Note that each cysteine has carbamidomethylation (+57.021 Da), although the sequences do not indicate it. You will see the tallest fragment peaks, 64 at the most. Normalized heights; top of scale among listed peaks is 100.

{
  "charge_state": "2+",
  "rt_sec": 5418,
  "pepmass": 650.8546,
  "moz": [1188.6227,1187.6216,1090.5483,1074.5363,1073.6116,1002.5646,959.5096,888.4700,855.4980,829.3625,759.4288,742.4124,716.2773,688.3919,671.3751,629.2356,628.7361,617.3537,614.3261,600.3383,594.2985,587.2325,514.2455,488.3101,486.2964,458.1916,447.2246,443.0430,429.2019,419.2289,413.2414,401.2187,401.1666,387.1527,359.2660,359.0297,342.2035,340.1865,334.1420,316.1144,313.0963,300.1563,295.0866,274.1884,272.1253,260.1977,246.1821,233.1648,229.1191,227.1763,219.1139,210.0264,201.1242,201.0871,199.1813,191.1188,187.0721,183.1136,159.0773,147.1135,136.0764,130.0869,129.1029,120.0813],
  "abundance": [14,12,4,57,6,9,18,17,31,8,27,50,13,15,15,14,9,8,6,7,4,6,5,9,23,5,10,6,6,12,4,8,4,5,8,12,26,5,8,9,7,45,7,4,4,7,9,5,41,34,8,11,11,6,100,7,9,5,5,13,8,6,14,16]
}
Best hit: ILDAEAAEEIVK (prob. 99%)
Modified residues: none | Molecular formula: C57H97N13O21 | Calculated mass: 1299.6922 Da | Matched intensity: 49% | Backbone bonds with an ion: 11 of 11 | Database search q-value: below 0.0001 | Observed mass: 1299.695 Da
Peak labels: y1-H2O 129.10, y1-NH3 130.09, y1 147.11, internal DA-CO 159.08, internal DA 187.07, a2 199.18, internal AE 201.09, b2 227.18, y2 246.18, internal AEA 272.13, internal DAE 316.11, b3 342.20, y3 359.27, internal DAEA 387.15, internal EAAE 401.17, b4 413.24, internal LDAE 429.20, y4 488.31, y5 617.35, y6 688.39, y7 759.43, y8 888.47, y9 959.51, y10 1074.54, y11 1187.62, y11 isotope 1188.62
Probably co-isolated: LDAFIAANPELK (2+), giving b2 229.12, y2 260.20, b3 300.16, b4 447.22, y4 486.30, y5 600.34, y6 671.38, y7 742.41, y8 855.50, y9 1002.56

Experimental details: The protein sample was treated with trypsin for digestion. Measured on Q Exactive.